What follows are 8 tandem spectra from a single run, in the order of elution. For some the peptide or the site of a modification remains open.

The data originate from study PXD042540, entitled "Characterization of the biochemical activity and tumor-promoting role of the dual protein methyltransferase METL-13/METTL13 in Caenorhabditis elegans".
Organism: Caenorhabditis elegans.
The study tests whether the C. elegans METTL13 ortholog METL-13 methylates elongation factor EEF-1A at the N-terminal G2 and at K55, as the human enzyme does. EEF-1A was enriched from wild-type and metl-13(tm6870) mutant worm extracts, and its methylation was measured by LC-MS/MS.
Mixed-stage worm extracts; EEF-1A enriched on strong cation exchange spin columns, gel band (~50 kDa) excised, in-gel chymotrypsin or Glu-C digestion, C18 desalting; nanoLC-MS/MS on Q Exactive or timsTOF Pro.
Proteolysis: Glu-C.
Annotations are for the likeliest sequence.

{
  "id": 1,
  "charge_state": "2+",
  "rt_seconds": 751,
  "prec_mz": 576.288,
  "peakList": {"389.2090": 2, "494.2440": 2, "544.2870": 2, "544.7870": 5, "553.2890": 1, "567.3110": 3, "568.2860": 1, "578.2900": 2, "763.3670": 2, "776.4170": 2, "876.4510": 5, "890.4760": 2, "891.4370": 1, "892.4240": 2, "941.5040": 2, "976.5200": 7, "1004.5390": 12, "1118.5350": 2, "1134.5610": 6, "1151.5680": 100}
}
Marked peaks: 763.3670 y6, 776.4170 b6, 876.4510 y7, 891.4370 b7
Match: M(ox)KLKMQDLE
Estimated confidence: very likely
Calculated monoisotopic mass: 1150.5726 Da
Organism: Caenorhabditis elegans

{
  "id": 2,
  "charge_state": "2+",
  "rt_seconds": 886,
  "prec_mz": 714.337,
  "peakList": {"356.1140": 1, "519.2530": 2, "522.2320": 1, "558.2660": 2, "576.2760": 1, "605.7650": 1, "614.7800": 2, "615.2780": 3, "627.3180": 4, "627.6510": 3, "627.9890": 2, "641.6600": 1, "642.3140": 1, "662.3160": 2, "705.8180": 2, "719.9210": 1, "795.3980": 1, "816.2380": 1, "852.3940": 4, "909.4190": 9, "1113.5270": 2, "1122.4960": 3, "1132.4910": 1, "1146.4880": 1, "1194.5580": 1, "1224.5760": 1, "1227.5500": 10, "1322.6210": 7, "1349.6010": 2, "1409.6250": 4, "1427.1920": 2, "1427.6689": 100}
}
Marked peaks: 519.2530 b6, 558.2660 b7-H2O, 576.2760 b7, 605.7650 y15-NH3^2, 615.2780 b8-H2O, 662.3160 y16-NH3^2, 705.8180 precursor-NH3^2, 852.3940 y10, 909.4190 y11, 1194.5580 b14, 1227.5500 y15, 1322.6210 b16, 1427.6689 precursor
Match: SLGGGFGGGSRGFGGAS
Estimated confidence: very likely
Calculated monoisotopic mass: 1426.6589 Da

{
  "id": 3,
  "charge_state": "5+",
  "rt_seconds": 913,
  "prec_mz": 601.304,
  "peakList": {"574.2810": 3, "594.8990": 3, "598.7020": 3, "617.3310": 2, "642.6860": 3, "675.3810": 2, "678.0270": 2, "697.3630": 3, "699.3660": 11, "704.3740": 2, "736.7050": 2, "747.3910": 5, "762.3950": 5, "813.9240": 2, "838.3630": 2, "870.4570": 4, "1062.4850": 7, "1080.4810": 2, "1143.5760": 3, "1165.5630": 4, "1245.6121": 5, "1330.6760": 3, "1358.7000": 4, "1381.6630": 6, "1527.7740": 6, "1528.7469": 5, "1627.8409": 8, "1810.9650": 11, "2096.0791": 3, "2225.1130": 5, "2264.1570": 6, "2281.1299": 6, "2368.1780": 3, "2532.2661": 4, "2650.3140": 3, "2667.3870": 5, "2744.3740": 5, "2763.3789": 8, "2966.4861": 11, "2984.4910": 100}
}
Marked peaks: 574.2810 y10-H2O^2, 617.3310 b5-NH3, 697.3630 y6, 699.3660 y19^3, 704.3740 b6-NH3, 813.9240 y14^2, 870.4570 y15^2, 1062.4850 b10-NH3, 1165.5630 y10, 1245.6121 b12-H2O, 1330.6760 y24^2, 1358.7000 b13-H2O, 1381.6630 y12-H2O, 1527.7740 y13, 1810.9650 y16, 2096.0791 y19, 2225.1130 y20, 2264.1570 y21-H2O, 2532.2661 y23, 2667.3870 b24-H2O, 2744.3740 y25-NH3
Match: QITKYSGEGDLAIVKFSPNEQNKHIGE
Estimated confidence: very likely
Calculated monoisotopic mass: 3001.5145 Da
Organism: Staphylococcus aureus

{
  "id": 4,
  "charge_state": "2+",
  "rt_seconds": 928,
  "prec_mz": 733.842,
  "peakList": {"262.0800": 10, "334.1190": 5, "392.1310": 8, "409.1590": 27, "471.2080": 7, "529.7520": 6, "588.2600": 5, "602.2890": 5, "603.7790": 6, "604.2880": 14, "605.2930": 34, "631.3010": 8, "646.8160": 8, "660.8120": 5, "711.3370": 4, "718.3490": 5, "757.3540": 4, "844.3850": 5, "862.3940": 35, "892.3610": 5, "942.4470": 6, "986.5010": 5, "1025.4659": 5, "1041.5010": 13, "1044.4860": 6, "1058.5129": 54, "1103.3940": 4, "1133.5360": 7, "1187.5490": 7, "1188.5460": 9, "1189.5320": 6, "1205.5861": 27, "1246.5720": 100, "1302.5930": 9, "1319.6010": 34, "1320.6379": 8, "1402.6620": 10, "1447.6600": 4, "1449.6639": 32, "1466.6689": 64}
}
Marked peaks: no assignments
Match: not identified

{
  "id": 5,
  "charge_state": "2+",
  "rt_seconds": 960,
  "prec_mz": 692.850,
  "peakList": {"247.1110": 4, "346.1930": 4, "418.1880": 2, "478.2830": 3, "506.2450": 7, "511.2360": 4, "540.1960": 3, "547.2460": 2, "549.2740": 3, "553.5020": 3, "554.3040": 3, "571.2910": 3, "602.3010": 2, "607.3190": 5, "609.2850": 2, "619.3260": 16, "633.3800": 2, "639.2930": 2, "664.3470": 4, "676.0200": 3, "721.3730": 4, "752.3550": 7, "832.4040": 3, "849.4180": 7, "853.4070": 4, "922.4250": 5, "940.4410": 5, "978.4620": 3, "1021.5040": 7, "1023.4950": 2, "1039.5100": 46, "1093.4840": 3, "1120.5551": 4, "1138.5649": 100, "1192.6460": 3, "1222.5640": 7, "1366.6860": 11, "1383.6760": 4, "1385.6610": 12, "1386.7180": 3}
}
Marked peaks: 346.1930 y3, 540.1960 b5, 619.3260 b12^2, 752.3550 b7, 853.4070 b8, 922.4250 b9-H2O, 940.4410 b9, 1021.5040 b10-H2O, 1039.5100 b10, 1120.5551 b11-H2O, 1138.5649 b11
Match: TEDGHVITSVVVE
Estimated confidence: near certain
Calculated monoisotopic mass: 1383.6882 Da
Organism: Caenorhabditis elegans

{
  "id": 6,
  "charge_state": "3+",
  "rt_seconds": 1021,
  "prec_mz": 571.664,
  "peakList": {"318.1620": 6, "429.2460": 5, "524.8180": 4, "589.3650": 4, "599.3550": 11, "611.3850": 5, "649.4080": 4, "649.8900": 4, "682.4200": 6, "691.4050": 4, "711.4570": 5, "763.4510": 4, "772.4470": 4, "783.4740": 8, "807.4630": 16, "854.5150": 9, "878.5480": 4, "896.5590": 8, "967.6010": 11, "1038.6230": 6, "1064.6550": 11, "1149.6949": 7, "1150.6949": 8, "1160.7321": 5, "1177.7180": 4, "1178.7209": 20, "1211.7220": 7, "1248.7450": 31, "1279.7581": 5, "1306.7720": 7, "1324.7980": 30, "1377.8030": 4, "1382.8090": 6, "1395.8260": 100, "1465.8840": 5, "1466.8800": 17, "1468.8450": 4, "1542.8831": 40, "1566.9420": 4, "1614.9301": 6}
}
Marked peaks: 429.2460 AFPI internal, 589.3650 b12-H2O^2, 599.3550 b6, 649.8900 y13^2, 682.4200 b14-H2O^2, 691.4050 b14^2, 783.4740 b16^2, 807.4630 y16^2, 1177.7180 b12-H2O, 1377.8030 y14-H2O, 1395.8260 y14, 1542.8831 y15
Match: VAFPIAGKSPKVVSLAE
Estimated confidence: very likely
Calculated monoisotopic mass: 1711.9873 Da
Organism: Caenorhabditis elegans

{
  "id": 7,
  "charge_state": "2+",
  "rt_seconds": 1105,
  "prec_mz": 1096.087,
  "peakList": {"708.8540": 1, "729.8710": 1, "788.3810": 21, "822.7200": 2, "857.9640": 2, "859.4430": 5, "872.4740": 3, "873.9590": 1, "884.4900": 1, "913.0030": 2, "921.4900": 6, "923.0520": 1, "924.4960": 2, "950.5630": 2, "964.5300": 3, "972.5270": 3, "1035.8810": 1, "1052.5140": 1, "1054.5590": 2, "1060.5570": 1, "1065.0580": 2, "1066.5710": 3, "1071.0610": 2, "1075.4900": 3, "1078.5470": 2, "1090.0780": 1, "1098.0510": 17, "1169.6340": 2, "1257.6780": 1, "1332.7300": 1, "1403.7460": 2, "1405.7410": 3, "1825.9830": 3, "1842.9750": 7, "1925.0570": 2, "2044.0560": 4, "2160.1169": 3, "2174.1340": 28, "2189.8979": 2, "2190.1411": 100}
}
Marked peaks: no assignments
Match: no confident match

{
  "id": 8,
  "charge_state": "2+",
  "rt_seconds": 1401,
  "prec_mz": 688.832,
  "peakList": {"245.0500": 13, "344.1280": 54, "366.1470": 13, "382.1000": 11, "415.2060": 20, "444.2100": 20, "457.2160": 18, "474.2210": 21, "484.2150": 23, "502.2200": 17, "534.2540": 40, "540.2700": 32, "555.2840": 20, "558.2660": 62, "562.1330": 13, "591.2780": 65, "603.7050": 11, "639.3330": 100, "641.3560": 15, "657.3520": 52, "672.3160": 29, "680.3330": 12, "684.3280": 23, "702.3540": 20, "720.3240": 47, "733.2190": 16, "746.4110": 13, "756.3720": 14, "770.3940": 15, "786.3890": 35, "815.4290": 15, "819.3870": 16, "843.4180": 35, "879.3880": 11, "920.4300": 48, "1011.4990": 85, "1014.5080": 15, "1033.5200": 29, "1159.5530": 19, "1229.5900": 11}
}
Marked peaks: no assignments
Match: no reliable match